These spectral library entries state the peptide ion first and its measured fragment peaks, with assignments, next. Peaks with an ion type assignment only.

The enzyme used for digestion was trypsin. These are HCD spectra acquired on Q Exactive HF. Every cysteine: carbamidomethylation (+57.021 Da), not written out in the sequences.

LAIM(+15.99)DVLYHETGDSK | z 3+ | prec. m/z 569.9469
110.072:29 [imm H]
129.102:39 [y1-H2O]
130.086:17 [y1-NH3]
136.076:34 [imm Y]
147.113:31 [y1]
157.134:100 [a2]
185.129:73 [b2]
187.108:9 [int. DV-CO]
215.102:9 [int. DV]
216.134:14 [y2-H2O]
234.145:94 [y2]
261.126:13 [int. IM(+15.99)]
263.069:22 [int. M(+15.99)D]
298.212:8 [b3]
362.138:24 [int. M(+15.99)DV]
376.153:12 [int. IM(+15.99)D]
387.173:8 [y7++]
406.191:6 [y4]
468.708:9 [y8++]
475.223:12 [int. IM(+15.99)DV]
507.241:22 [y5]
508.571:7 [y13+++]
574.782:7 [y10++]
632.295:12 [y11++]
636.283:22 [y6]
673.812:20 [y12-CH4SO++]
705.809:21 [y12++]
706.311:22 [y12++ isotope]
730.352:14 [y13-CH4SO++]
762.355:7 [y13++]
762.854:8 [y13++ isotope]
773.340:30 [y7]
936.399:31 [y8]
1049.487:29 [y9]
1148.550:6 [y10]
1263.577:16 [y11]
Estimated confidence: 0.99